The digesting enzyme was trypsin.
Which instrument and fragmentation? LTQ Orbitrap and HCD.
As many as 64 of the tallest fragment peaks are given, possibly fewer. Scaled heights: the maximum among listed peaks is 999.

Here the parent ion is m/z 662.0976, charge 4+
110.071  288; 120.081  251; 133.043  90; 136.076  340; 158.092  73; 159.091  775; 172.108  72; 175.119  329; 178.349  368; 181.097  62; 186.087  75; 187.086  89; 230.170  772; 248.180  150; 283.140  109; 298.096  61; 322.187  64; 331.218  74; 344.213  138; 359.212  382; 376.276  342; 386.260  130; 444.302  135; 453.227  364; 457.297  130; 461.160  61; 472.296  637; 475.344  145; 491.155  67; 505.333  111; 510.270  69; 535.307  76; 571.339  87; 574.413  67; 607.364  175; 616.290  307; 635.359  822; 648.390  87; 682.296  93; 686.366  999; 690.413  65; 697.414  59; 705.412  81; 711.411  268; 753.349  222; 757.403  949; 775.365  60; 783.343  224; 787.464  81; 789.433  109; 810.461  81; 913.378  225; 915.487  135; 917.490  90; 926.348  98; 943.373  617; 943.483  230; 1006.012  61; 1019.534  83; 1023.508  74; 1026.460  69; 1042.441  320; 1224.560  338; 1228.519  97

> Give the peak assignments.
{"175.119": "y1", "453.227": "y3", "616.290": "y4", "753.349": "y5", "913.378": "y6", "1026.460": "y7", "1224.560": "y9", "1006.012": "y14^2", "359.212": "b1", "472.296": "b2", "635.359": "b3", "789.433": "b5", "917.490": "b6", "711.411": "b8^2", "810.461": "b10^2", "158.092": "y1-17", "331.218": "a1", "444.302": "a2", "607.364": "a3", "283.140": "int(PGQ)", "461.160": "int(C[Carbamidomethyl]HY)", "690.413": "int(GQFK[TMT6plex])", "787.464": "int(PGQFK[TMT6plex])", "110.071": "H immonium", "120.081": "F immonium", "133.043": "C(cam) immonium", "136.076": "Y immonium", "230.170": "tag ion"}

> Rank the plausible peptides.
{"[TMT6plex]-ELYPGQFK[TMT6plex]PTIC[Carbamidomethyl]HYFMR": "99%"}

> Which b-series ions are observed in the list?
b1, b2, b3, b5, b6, b8 and b10.

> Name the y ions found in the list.
y1, y3, y4, y5, y6, y7, y9 and y14.